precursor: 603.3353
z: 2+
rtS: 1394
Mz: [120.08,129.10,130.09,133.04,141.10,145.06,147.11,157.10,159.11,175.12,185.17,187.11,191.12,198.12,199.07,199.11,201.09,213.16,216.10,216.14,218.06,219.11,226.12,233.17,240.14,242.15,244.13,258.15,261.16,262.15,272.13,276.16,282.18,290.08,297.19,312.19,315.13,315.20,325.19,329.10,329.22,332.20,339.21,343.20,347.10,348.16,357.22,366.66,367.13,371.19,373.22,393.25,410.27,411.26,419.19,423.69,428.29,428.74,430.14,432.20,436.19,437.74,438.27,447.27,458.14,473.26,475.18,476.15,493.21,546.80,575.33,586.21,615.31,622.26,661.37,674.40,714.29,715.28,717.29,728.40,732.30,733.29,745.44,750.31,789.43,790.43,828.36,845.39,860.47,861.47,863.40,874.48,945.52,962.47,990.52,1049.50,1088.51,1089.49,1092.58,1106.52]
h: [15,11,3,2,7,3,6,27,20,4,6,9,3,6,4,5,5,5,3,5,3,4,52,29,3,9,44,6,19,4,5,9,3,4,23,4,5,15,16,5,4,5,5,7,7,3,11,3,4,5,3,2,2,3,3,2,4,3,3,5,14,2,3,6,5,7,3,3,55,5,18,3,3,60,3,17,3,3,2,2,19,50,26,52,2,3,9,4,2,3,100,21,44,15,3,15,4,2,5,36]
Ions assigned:
y(8) 945.52
a(2) 233.17
y(6) 745.44
y(7) 874.48
b(2) 261.16
y(4) 575.33
y(5) 674.40
immonium F 120.08
y(8)++ 473.26
y(3) 447.27
y(9) 1092.58
b(3) 332.20
internal-AEA 272.13
y(9)++ 546.80
internal-AEAV 371.19
y(1) 175.12
y(2) 262.15
internal-FAE 348.16
y(6)++ 373.22
y(7)-H2O++ 428.74
y(7)++ 437.74
y(6)-NH3 728.40
Putative IDs: {"LFAEAVQK(cam)SR": "90%"}
Modifications: carbamidomethylation on K8 | Elemental formula: C53H88N16O16 | Monoisotopic mass: 1204.6564 Da | Bond coverage: 9 of 9 | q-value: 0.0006 | Protein match: Carbamoyl-phosphate synthase [ammonia], mitochondrial (Cps1, Q8C196) | Protein's organism: Mus musculus | Order not fixed by the main ion series: none

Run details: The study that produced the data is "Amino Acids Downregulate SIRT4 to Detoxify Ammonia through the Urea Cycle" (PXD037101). This sample is of Mus musculus origin. Recorded for this sample: material: liver; extract: carbamyl-lysine peptide immunoenrichment. Cleavage enzyme: trypsin. Instrument: Orbitrap Fusion Lumos (fragmentation by HCD).